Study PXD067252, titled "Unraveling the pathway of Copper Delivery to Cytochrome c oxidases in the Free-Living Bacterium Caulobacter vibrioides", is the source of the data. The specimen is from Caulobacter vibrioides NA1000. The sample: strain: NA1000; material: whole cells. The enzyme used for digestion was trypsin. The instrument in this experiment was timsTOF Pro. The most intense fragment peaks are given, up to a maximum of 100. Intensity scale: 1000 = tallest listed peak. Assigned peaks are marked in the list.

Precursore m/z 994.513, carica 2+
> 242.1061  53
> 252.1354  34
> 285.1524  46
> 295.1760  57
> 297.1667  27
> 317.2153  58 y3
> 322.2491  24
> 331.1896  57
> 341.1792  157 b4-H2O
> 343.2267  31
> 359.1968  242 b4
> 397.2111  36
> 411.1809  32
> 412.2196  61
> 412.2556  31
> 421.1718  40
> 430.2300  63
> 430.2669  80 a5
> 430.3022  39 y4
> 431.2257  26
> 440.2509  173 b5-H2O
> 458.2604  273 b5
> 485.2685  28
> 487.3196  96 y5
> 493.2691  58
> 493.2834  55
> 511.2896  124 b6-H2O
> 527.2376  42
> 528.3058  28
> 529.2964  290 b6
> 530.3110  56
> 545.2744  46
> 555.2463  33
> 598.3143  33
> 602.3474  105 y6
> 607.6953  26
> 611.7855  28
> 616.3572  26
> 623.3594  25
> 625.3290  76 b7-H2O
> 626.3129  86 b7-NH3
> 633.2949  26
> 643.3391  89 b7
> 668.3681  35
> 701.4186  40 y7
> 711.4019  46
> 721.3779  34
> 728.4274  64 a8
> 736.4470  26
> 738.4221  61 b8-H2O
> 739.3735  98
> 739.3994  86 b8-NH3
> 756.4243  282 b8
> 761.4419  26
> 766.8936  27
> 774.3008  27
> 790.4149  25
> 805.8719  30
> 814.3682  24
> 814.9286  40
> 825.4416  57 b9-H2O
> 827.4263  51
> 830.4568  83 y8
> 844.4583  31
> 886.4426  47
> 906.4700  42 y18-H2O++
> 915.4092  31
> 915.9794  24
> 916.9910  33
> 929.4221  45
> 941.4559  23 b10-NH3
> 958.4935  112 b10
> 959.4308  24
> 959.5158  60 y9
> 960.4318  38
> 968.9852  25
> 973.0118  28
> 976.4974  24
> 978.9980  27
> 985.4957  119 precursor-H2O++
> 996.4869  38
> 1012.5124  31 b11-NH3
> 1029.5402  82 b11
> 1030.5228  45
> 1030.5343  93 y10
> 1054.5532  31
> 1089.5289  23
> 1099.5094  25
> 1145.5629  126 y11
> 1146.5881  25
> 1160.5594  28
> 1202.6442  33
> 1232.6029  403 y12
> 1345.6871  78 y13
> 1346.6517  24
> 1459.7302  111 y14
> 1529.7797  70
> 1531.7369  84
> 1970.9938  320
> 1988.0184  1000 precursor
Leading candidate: ASTVVANLSDAEQ[Deamidated]VDGLVAK (prob. 99%)
Modified residues: deamidation on Q13; Elemental formula: C84H142N22O33; Calculated mass: 1987.0110 Da; Bond coverage: 14 of 19; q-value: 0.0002; Source protein: 3-oxoacyl-[acyl-carrier-protein] reductase (CCNA_01747, A0A0H3C8Q3); Order taken from the database: A1-V4, V18-K20